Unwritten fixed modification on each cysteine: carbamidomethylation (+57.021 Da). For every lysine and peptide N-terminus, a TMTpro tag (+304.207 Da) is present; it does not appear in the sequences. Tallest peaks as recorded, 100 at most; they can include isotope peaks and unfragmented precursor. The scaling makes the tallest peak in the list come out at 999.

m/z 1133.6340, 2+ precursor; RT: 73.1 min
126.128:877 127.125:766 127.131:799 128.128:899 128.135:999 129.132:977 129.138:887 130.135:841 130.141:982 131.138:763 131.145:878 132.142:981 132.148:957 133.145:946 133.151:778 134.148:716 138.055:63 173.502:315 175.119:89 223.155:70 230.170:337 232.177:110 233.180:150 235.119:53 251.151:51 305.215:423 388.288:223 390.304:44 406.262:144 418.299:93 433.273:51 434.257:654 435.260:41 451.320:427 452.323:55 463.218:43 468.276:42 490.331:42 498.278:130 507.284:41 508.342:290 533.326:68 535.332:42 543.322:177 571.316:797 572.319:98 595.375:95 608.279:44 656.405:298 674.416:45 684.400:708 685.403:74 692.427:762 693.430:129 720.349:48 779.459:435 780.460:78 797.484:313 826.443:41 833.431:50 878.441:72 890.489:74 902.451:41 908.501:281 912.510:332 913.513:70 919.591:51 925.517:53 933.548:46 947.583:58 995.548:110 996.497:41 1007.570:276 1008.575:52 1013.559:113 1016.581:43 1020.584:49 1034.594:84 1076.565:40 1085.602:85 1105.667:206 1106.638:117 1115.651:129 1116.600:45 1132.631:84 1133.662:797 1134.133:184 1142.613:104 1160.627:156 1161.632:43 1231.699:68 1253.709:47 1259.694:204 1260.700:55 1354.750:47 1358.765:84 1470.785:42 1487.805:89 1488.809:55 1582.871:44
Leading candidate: EHIIDTFVVESPSGK (99%)
Calculated mass: 2265.2502 Da; Intensity explained: 85%; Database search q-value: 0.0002; From protein: Glycylpeptide N-tetradecanoyltransferase (Nmt2, A0A8I5ZLL5); Measured neutral mass: 2265.253 Da; Order not shown by the fragments: none
Identified fragments: 451.320: y_1 | 508.342: y_2 | 595.375: y_3 | 692.427: y_4 | 779.459: y_5 | 908.501: y_6 | 1007.570: y_7 | 1106.638: y_8 | 1253.709: y_9 | 1354.750: y_10 | 1582.871: y_12 | 434.257: b_1 | 571.316: b_2 | 684.400: b_3 | 797.484: b_4 | 912.510: b_5 | 1013.559: b_6 | 1160.627: b_7 | 1259.694: b_8 | 1358.765: b_9 | 1487.805: b_10 | 490.331: y_2-H2O | 674.416: y_4-H2O | 890.489: y_6-H2O | 995.548: b_6-H2O | 1142.613: b_7-H2O | 406.262: a_1 | 543.322: a_2 | 656.405: a_3 | 1132.631: a_7 | 1231.699: a_8 | 223.155: int. HI-CO | 251.151: int. HI | 463.218: int. DTFV | 305.215: cleaved tag | 126.128: reporter ion | 127.125: reporter ion | 127.131: reporter ion | 128.128: reporter ion | 128.135: reporter ion | 129.132: reporter ion | 129.138: reporter ion | 130.135: reporter ion | 130.141: reporter ion | 131.138: reporter ion | 131.145: reporter ion | 132.142: reporter ion | 132.148: reporter ion | 133.145: reporter ion | 133.151: reporter ion | 134.148: reporter ion | 435.260: b_1+i | 452.323: y_1+i | 572.319: b_2+i | 685.403: b_3+i | 693.430: y_4+i | 780.460: y_5+i | 913.513: b_5+i | 1008.575: y_7+i | 1161.632: b_7+i | 1260.700: b_8+i | 1488.809: b_10+i

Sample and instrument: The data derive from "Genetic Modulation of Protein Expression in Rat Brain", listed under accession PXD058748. Sample source (organism): Rattus norvegicus. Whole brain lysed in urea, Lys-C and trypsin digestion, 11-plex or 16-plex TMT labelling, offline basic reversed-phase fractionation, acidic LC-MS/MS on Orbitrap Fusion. Conditions of this sample: material: whole brain. The enzyme used for digestion was trypsin. Run on Orbitrap Fusion, fragmented with HCD.